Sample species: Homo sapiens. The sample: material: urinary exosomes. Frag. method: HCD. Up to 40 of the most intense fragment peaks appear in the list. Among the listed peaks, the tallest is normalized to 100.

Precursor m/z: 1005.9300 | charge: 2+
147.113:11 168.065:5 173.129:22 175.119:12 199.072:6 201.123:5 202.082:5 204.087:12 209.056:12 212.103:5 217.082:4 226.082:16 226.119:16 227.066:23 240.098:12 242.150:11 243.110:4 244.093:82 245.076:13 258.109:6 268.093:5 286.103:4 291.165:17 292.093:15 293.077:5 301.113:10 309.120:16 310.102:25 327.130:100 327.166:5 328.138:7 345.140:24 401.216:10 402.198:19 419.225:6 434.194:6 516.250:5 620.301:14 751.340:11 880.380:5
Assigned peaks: 147.113: y1+, 291.165: y3+, 419.225: y4+, 620.301: y6+, 751.340: y7+, 880.380: y8+, 244.093: b2+, 345.140: b3+, 401.216: y4-H2O+, 402.198: y4-NH3+, 226.082: b2-H2O+, 227.066: b2-NH3+, 327.130: b3-H2O+, 173.129: internal TV-CO, 201.123: internal TV, 202.082: internal SN, 217.082: internal N[+0.9840]E-CO, 240.098: internal QE-H2O, 242.150: internal LQ, 243.110: internal NQ, 245.076: internal N[+0.9840]E, 258.109: internal QE
Best match: DQTVSDN[+0.9840]ELQEMSNQGSK
Reliability: tentative
Not ruled out: DQTVSDNELQ[+0.9840]EMSNQGSK (tentative)
Too few site-determining ions to place the modification firmly.
Source protein: Clusterin (CLU, P10909); Taxon: Homo sapiens; Precursor neutral mass: 2009.845 Da